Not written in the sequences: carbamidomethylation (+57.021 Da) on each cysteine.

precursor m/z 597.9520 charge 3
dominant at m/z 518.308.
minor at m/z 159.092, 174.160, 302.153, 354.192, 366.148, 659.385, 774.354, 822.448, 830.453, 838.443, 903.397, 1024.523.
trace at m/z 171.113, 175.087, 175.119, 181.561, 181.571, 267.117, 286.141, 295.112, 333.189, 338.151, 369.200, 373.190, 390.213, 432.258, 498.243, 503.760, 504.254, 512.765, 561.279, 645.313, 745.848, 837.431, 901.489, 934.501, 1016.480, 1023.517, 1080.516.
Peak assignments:
ion	m/z
y1 +R	175.119
y3 +HG	369.200
y4 +E	498.243
y5 +F	645.313
y6 +E	774.354
y7 +E	903.397
y8 +L	1016.480
y13++	745.848
b2 +MK(+42.01)	302.153
b3 +A	373.190
Putative peptide: MK(+42.01)ATSNTLEEFEHGR
How sure: 90%
Alternative assignments: -
PTMs: acetylation on K2 | Calculated monoisotopic mass: 1790.8257 Da | Mass error: +4.7 ppm | Share of listed intensity explained: 13% | From protein: Fatty acid synthase subunit alpha (FAS2, P19097) | Protein positions: 1346-1360 | Measured neutral mass: 1790.834 Da | Residues whose order the peaks leave open: M1-K2, T4-T7, H13-G14

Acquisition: Organism of origin: Saccharomyces cerevisiae. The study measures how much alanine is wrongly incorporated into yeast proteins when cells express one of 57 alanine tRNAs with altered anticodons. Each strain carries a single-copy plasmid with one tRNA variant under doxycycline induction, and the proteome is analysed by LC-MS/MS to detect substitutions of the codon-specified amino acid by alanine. Sample details: material: cells; medium: medium lacking leucine and uracil. Protease: trypsin. Acquired on Orbitrap Eclipse with HCD.